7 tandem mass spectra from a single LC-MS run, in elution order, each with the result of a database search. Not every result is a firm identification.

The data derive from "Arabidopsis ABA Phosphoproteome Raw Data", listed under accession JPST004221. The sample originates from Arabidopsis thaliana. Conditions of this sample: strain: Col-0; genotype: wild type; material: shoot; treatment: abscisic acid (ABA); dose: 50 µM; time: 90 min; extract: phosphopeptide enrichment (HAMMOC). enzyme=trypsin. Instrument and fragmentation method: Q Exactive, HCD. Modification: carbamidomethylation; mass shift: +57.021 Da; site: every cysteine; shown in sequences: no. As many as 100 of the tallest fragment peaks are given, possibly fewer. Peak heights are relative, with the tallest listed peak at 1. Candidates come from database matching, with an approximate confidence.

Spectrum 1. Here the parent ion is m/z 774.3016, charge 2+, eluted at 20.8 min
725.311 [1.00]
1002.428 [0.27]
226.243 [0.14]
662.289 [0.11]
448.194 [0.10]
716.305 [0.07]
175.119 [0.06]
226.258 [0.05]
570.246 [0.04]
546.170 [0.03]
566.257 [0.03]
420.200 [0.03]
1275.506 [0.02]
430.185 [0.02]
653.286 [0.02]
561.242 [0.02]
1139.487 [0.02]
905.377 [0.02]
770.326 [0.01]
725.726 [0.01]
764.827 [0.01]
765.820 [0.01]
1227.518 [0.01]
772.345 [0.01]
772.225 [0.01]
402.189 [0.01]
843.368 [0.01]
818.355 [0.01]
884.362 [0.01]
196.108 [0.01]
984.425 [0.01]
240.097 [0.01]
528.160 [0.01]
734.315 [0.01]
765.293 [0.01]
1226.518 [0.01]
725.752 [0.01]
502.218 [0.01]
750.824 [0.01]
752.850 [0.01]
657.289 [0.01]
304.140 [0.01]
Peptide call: GS[Phospho]PSHPSHDEFDR, probability 98%
Formula: C61H87N20O26P
Theoretical neutral mass: 1546.5838 Da
Matched intensity: 78%
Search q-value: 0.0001
Precursor neutral mass: 1546.589 Da
Assignments: 725.311: parent-H3PO4++, 1002.428: y8, 662.289: y11++, 448.194: b5-H3PO4, 175.119: y1, 570.246: y9++, 546.170: b5, 566.257: y4, 1275.506: b12-H3PO4, 653.286: y11-H2O++, 561.242: y9-H2O++, 1139.487: y9, 905.377: y7, 1227.518: y10 13C, 884.362: b9-H3PO4, 984.425: y8-H2O, 528.160: b5-H2O, 765.293: parent-H2O++, 1226.518: y10

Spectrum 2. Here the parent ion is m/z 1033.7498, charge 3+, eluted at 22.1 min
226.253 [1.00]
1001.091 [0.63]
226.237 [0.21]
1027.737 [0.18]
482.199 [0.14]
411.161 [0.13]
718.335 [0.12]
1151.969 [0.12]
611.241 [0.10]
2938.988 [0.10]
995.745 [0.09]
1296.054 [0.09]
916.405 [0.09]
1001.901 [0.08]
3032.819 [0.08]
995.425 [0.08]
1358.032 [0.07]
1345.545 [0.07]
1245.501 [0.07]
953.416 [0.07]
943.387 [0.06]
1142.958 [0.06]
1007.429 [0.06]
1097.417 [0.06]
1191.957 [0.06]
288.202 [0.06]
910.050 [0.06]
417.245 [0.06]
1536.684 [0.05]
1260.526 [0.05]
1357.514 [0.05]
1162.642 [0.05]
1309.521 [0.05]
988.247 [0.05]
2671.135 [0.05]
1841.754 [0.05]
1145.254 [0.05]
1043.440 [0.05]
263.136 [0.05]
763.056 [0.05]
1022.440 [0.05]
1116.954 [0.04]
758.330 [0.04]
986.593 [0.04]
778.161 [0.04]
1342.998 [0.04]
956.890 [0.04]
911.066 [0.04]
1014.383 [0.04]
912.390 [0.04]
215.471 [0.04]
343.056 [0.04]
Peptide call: SGEHAEGEANDSQSGEKKEDT[Phospho]DGEDEIR, probability 90%
Formula: C117H184N37O60P
Theoretical neutral mass: 3098.2222 Da
Matched intensity: 40%
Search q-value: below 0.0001
Precursor neutral mass: 3098.228 Da
Assignments: 1001.091: parent-H3PO4+++, 1027.737: parent-H2O+++, 482.199: b5, 411.161: b4, 718.335: y6, 1151.969: y20++, 611.241: b6, 1296.054: y24-H3PO4++, 916.405: y8-H3PO4, 1142.958: y20-H2O++, 1097.417: b11, 288.202: y2, 417.245: y3, 1260.526: y23-H3PO4++, 1309.521: y23++, 1043.440: b20++, 1014.383: y8, 912.390: b18-H2O++

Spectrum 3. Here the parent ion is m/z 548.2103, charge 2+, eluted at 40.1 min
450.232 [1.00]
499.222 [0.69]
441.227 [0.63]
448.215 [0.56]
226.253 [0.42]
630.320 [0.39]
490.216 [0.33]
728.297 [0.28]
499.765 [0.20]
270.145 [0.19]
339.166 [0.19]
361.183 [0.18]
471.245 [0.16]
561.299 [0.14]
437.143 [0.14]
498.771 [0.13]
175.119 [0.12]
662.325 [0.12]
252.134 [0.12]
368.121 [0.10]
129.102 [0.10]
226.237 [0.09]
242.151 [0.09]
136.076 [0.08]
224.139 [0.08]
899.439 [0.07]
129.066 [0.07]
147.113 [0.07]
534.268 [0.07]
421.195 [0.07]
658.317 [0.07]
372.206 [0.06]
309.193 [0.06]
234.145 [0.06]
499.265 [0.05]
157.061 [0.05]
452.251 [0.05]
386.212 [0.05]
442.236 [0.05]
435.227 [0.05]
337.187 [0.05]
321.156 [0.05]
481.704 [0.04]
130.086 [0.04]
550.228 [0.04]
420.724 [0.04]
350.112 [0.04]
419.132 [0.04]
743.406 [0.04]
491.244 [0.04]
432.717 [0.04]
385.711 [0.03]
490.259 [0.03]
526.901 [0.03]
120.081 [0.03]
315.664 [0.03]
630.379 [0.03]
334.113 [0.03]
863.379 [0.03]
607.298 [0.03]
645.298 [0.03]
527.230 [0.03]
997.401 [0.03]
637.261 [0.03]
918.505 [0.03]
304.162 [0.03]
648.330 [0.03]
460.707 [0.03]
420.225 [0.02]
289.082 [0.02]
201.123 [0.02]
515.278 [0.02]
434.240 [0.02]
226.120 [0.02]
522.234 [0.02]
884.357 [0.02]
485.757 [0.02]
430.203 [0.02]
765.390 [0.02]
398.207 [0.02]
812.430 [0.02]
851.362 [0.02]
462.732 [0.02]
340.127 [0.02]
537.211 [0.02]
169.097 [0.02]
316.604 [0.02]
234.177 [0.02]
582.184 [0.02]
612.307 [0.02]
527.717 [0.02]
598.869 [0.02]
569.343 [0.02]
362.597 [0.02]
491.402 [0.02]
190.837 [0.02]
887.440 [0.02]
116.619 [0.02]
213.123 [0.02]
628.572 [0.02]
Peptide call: S[Phospho]SIS[Phospho]LSGER, probability 65%; else SS[Phospho]IS[Phospho]LSGER, probability 30%
Precursor neutral mass: 1094.406 Da
Assignments, taking the likeliest candidate: 499.222: parent-H3PO4++, 448.215: y4, 630.320: y6-H3PO4, 728.297: y6, 270.145: b3-H3PO4, 361.183: y3, 561.299: y5, 437.143: b4-H3PO4, 175.119: y1, 368.121: b3, 421.195: y7++, 372.206: y7-H3PO4++, 157.061: b2-H3PO4, 550.228: b5-H3PO4, 350.112: b3-H2O, 743.406: y7-H3PO4, 315.664: y6-H3PO4++, 637.261: b6-H3PO4, 304.162: y2, 430.203: y4-H2O, 340.127: a3

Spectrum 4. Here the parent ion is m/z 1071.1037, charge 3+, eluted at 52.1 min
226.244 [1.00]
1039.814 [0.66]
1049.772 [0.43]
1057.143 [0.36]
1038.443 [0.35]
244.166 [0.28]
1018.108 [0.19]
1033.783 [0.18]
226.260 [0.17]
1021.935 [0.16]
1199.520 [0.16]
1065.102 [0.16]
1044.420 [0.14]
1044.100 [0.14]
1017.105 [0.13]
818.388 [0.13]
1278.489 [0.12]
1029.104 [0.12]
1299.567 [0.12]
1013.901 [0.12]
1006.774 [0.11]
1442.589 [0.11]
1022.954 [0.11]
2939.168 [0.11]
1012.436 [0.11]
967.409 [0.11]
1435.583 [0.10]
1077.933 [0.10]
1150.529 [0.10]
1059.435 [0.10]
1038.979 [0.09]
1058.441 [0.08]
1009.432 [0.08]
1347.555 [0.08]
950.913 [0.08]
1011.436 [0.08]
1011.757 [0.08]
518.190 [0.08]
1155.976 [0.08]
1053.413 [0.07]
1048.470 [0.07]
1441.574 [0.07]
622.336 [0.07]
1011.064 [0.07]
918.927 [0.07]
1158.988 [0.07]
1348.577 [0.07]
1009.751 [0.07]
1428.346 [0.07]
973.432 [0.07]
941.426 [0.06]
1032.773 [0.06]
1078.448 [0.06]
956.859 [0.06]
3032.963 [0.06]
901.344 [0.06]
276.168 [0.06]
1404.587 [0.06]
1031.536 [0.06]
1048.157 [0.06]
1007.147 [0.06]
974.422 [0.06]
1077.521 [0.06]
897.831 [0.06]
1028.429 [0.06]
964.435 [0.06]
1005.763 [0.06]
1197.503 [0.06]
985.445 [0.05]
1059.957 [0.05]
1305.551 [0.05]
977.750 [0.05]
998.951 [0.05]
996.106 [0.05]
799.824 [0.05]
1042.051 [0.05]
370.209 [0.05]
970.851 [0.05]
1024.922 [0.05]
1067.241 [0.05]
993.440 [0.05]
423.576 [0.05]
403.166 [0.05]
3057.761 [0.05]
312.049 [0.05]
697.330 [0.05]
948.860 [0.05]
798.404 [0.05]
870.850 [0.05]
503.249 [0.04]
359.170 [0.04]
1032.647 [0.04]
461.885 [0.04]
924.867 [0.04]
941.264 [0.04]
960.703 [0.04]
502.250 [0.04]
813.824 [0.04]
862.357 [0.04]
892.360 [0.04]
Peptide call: SPM[Oxidation]ADTNYHMNPNHNGDLEGVTGM[Oxidation]QGS[Phospho]PK, probability 85%
Formula: C127H196N39O51PS3
Theoretical neutral mass: 3210.2842 Da
Matched intensity: 24%
Precursor neutral mass: 3210.289 Da
Assignments: 1049.772: parent-CH4SO+++, 1038.443: parent-H3PO4+++, 244.166: y2, 1065.102: parent-H2O+++, 1278.489: b11, 1299.567: y12, 967.409: y18++, 1435.583: b27-H3PO4++, 1077.933: b19++, 1347.555: y24++, 518.190: b5, 1155.976: b21++, 956.859: b17++, 901.344: y8, 1197.503: b22-H2O++, 370.209: y4-H3PO4, 993.440: y10-CH4SO, 403.166: b4, 870.850: b15++, 813.824: b14++

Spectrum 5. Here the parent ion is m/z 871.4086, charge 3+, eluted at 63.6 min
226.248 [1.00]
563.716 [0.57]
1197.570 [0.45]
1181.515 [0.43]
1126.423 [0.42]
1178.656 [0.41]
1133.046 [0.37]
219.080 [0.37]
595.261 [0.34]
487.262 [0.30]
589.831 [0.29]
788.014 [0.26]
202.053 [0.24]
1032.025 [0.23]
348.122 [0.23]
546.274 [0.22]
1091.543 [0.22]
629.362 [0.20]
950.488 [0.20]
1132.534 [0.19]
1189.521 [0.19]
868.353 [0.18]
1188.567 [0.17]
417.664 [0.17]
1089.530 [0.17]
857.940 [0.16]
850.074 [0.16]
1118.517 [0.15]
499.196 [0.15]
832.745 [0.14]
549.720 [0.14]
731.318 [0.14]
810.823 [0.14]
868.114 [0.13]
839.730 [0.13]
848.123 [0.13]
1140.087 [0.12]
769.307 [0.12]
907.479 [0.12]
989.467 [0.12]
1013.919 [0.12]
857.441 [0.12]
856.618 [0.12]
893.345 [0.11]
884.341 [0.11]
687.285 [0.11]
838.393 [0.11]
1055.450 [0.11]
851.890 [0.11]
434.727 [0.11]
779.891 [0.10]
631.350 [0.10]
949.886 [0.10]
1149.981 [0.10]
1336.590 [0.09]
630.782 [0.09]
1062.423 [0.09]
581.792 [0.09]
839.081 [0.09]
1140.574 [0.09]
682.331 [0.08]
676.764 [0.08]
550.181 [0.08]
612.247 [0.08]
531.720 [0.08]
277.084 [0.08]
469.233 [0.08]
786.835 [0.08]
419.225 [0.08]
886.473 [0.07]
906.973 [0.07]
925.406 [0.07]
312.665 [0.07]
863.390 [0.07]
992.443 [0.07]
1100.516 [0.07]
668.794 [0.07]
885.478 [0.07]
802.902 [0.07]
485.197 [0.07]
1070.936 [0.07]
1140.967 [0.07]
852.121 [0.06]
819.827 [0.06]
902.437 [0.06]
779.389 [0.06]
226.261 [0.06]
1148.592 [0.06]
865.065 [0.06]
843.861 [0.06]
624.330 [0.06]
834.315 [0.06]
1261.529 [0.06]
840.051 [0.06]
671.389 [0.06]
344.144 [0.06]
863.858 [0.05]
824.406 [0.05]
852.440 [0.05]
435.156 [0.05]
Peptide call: AM[Oxidation]ESDYSVRPTT[Phospho]PPVQQPLSGQK, probability 90%; else AM[Oxidation]ESDYSVRPT[Phospho]TPPVQQPLSGQK, probability 10%
Formula: C108H175N30O41PS
Theoretical neutral mass: 2611.1989 Da
Matched intensity: 32%
Precursor neutral mass: 2611.204 Da
Assignments, taking the likeliest candidate: 1197.570: y21++, 1178.656: y11, 1133.046: y20++, 219.080: b2, 589.831: y11++, 1032.025: y18++, 348.122: b3, 629.362: y6, 950.488: y17++, 1188.567: y21-H2O++, 1089.530: y19++, 857.940: y15++ 13C, 850.074: parent-CH4SO+++, 907.479: y16++ 13C, 857.441: y15++, 1055.450: b9, 434.727: y8-NH3++, 779.891: y14++ 13C, 631.350: y12-H3PO4++, 1336.590: b12-H3PO4, 550.181: b5, 419.225: y4, 906.973: y16++, 668.794: b12-H3PO4++, 885.478: y8, 779.389: y14++, 1148.592: y21-H3PO4++, 435.156: b4

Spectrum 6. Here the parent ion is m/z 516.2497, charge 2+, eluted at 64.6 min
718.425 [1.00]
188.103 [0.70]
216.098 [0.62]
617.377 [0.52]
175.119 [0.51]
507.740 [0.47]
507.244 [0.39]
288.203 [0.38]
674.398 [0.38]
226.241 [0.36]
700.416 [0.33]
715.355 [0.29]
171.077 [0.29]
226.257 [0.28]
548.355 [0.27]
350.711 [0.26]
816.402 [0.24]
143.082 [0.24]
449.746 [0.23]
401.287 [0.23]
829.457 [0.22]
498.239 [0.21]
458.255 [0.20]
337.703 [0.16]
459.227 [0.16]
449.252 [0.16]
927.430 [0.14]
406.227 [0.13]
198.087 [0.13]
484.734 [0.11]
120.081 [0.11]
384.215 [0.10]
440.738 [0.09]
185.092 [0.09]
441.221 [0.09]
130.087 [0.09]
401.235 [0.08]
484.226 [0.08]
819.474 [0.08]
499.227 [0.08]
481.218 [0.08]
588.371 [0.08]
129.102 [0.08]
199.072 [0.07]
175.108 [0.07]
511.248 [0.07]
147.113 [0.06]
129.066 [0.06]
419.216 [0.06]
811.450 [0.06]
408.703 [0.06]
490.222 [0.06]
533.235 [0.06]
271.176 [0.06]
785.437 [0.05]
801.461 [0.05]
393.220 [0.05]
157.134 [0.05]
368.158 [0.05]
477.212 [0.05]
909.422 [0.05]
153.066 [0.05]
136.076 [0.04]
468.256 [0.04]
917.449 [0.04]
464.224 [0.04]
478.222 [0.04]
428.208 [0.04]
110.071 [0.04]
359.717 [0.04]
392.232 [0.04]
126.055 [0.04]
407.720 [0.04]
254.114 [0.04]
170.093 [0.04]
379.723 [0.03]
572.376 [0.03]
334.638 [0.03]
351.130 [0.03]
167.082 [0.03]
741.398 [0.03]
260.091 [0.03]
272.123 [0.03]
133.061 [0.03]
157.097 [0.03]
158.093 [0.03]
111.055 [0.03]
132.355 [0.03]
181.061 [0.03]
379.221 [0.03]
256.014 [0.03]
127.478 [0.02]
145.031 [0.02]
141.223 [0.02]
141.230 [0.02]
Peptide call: NTTS[Phospho]FIIR, probability 99%
Formula: C42H71N12O16P
Theoretical neutral mass: 1030.4849 Da
Matched intensity: 50%
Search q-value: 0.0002
Precursor neutral mass: 1030.485 Da
Assignments: 718.425: y6-H3PO4, 188.103: a2, 216.098: b2, 617.377: y5-H3PO4, 175.119: y1, 507.740: parent-NH3++, 507.244: parent-H2O++, 288.203: y2, 715.355: y5, 548.355: y4, 816.402: y6, 401.287: y3, 459.227: y7++, 198.087: b2-H2O, 120.081: imm(F), 819.474: y7-H3PO4, 199.072: b2-NH3, 408.703: y6++, 533.235: b5-H3PO4, 271.176: y2-NH3, 917.449: y7, 359.717: y6-H3PO4++, 158.093: y1-NH3

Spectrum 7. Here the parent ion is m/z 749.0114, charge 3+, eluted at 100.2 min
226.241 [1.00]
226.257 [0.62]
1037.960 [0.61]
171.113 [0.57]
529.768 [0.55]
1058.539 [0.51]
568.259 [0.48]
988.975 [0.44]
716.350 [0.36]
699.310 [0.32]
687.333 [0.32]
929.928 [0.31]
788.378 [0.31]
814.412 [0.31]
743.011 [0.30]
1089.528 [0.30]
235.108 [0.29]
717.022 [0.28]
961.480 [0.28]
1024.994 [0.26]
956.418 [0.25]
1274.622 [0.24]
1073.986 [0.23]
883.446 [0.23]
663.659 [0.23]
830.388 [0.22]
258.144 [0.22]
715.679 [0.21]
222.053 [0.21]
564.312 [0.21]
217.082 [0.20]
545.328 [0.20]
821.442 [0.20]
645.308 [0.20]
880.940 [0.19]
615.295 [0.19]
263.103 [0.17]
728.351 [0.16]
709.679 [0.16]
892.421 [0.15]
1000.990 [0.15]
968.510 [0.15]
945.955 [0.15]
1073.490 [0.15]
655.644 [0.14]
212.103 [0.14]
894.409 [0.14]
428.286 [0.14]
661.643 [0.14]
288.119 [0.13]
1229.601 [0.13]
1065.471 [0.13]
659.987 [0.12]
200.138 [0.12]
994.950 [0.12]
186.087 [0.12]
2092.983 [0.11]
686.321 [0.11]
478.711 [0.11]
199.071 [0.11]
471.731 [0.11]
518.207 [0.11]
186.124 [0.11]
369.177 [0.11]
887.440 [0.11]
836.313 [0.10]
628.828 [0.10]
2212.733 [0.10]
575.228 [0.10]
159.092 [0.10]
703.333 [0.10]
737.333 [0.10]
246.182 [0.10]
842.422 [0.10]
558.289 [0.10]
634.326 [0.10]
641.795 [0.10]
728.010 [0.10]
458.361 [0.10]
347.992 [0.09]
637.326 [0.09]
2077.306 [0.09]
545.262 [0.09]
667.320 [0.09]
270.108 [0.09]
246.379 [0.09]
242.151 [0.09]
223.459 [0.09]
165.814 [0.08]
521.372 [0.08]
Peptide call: VASEAETGKS[Phospho]FPFANTFSFK, probability 70%; else VASEAET[Phospho]GKSFPFANTFSFK, probability 25%
Precursor neutral mass: 2244.012 Da
Assignments, taking the likeliest candidate: 1037.960: y18++, 171.113: b2, 529.768: y9++, 1058.539: y9, 988.975: y18-H3PO4++, 716.350: parent-H3PO4+++, 929.928: y16++, 814.412: y7, 743.011: parent-H2O+++, 1089.528: b11-H3PO4, 961.480: y8, 1274.622: y11-H3PO4, 1073.986: y19++ 13C, 258.144: b3, 880.940: y16-H3PO4++, 1000.990: b19-H3PO4++, 1073.490: y19++, 894.409: y15++, 288.119: ASE internal, 471.731: b10-H3PO4++, 369.177: b4-H2O, 545.262: b11-H3PO4++, 667.320: b13-H3PO4++, 270.108: ASE-H2O internal